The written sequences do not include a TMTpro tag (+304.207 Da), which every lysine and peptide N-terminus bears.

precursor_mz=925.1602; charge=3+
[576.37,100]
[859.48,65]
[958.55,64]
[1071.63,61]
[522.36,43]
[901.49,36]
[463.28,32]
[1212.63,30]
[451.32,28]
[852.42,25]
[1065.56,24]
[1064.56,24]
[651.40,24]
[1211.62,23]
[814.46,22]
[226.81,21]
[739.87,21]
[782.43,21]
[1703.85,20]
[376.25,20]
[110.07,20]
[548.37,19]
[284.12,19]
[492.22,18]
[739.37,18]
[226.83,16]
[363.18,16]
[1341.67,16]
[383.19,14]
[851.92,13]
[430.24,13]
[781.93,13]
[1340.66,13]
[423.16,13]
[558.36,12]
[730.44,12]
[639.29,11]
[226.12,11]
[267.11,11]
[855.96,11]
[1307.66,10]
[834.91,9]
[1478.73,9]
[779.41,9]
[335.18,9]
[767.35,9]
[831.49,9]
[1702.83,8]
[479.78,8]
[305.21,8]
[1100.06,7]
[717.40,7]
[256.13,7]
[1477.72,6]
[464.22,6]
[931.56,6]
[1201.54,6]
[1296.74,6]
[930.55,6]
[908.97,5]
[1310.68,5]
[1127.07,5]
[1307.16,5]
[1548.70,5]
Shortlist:
* ASLPGEVIPQHEFYSYEAK	99%
PTMs: only the fixed ones | Error: -1.2 ppm | Matched intensity: 83% | Bond coverage: 16 of 18 | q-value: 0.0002 | From protein: D-alanine--D-alanine ligase (ddl, Q6MQ94) | Position in protein: 240-258 | Species: Bdellovibrio bacteriovorus | Precursor neutral mass: 2772.459 Da
Matched peaks:
m/z 110.07: imm H
m/z 226.12: int PQ
m/z 267.11: int HE
m/z 284.12: int PGE
m/z 305.21: intact tag
m/z 363.18: int PQH
m/z 376.25: b1
m/z 383.19: int PGEV
m/z 451.32: y1
m/z 463.28: b2
m/z 492.22: int PQHE
m/z 522.36: y2
m/z 548.37: a3
m/z 558.36: b3-H2O
m/z 576.37: b3
m/z 639.29: int PQHEF
m/z 651.40: y3
m/z 717.40: b11++
m/z 730.44: b5
m/z 739.37: y9++
m/z 739.87: y9++ 13C
m/z 781.93: b12++
m/z 782.43: b12++ 13C
m/z 814.46: y4
m/z 831.49: a6
m/z 851.92: y11++
m/z 852.42: y11++ 13C
m/z 859.48: b6
m/z 901.49: y5
m/z 930.55: a7
m/z 931.56: a7 13C
m/z 958.55: b7
m/z 1064.56: y6
m/z 1065.56: y6 13C
m/z 1071.63: b8
m/z 1211.62: y7
m/z 1212.63: y7 13C
m/z 1296.74: b10
m/z 1340.66: y8
m/z 1341.67: y8 13C
m/z 1477.72: y9
m/z 1478.73: y9 13C
m/z 1702.83: y11

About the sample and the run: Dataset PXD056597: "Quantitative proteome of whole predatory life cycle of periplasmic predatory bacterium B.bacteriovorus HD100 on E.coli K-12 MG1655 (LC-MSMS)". This one is from Bdellovibrio bacteriovorus HD100. Sample details: strain: HD100 and K-12 MG1655; material: cell pellet; genotype: wild type; medium: Ca/HEPES buffer. Cleaved with trypsin. Spectrometer: Orbitrap Fusion Lumos.